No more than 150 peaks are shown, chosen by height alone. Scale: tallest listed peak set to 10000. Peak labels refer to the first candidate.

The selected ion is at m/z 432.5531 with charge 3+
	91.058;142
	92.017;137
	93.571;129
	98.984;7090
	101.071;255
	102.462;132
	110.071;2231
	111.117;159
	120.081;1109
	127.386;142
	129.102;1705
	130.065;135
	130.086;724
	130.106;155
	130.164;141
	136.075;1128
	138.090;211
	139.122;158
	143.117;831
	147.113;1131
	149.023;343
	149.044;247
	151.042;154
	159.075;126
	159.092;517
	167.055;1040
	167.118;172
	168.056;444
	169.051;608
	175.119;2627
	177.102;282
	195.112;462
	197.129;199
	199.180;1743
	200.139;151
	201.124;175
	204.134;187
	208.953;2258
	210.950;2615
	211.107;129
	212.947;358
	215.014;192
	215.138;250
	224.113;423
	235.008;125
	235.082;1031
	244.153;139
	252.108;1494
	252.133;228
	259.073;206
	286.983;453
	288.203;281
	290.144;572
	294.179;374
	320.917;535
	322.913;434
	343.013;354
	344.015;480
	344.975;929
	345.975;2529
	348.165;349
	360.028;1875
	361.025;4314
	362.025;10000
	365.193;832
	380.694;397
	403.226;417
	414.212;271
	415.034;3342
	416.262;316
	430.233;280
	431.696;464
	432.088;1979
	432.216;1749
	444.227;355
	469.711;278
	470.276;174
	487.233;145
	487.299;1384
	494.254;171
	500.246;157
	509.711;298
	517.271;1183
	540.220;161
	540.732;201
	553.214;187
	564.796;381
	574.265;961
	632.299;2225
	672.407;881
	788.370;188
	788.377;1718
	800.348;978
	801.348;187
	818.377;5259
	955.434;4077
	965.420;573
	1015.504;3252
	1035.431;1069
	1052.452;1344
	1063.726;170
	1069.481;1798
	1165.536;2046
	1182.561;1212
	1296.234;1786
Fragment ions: y1 +R (175.119), y2 +D (290.144), y3 +L (403.226), y4 +N (517.271), y5 +D (632.299), y6 +W (818.377), y7 +H (955.434), y8 +N (1069.481), y9 +L (1182.561), y4-NH3 (500.246), y7-NH3²⁺ (469.711), y8-NH3 (1052.452), y9-NH3 (1165.536), a2 (199.180), LNH internal (365.193), NHWD internal (553.214), imm H (110.071), imm W (159.092)
Rank 1: ILNHWDNLDR
Match confidence: 99%
Modifications: none | Precursor error: -3.4 ppm | Backbone bonds with an ion: 9 of 9 | Residues the ladder does not order: none

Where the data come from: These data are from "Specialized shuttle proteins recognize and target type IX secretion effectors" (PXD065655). The sample under study is from Flavobacterium johnsoniae. Sample conditions: strain: CJ1827 (streptomycin-resistant derivative of ATCC 17061); material: cell lysate; medium: Casitone Yeast Extract (CYE); extract: anti-GFP co-immunoprecipitation after DSSO cross-linking. Digestion: trypsin. Run on Q Exactive Plus. Multiply charged fragments may be listed at their singly charged m/z, since the data were charge-deconvoluted.